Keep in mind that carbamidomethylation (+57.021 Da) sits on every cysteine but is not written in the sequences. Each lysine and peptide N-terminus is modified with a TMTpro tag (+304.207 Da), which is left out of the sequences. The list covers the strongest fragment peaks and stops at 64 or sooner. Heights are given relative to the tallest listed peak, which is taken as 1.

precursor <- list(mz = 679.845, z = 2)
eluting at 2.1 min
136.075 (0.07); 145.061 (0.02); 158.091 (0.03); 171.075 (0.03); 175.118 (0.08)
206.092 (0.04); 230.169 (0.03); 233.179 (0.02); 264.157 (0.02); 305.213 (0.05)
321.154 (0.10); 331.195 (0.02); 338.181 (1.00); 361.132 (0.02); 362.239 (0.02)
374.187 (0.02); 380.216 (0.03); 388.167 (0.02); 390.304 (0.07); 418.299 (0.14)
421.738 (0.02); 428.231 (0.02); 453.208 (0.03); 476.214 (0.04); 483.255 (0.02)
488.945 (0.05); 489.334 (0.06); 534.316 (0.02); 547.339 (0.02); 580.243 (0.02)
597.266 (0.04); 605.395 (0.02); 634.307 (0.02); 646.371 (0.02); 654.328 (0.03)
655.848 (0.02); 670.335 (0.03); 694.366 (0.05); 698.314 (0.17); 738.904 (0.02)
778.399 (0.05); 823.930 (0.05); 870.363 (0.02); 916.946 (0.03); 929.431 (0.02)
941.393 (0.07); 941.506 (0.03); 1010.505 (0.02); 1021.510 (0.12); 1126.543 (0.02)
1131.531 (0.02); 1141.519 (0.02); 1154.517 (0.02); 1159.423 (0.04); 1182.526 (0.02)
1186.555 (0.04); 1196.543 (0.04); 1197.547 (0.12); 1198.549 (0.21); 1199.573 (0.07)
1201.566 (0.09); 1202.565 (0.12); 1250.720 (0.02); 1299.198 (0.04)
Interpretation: IAGDTSGDYR, 0.99
Mods: only the fixed ones
Formula: C51[13C]7H92N14[15N]2O21
Source protein: Annexin A7 (ANXA7, P20073)
Protein positions: 470-479
Annotation:
mz,ion
175.118,y(1)
338.181,y(2)
453.208,y(3)
597.266,y(5)
698.314,y(6)
870.363,y(8)
941.393,y(9)
418.299,b(1)
489.334,b(2)
1021.510,b(8)
158.091,y(1)-17
321.154,y(2)-17
390.304,a(1)
145.061,int. SG
361.132,int. GDTS
136.075,imm Y
305.213,tag ion

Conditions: The specimen is from Homo sapiens. Experimental condition: run type: fraction series; material: spinal cord tissue; extract: high-pH reversed-phase peptide fraction; fraction: 49. The proteins had been digested by trypsin. Instrument: Orbitrap Astral (fragmentation by HCD).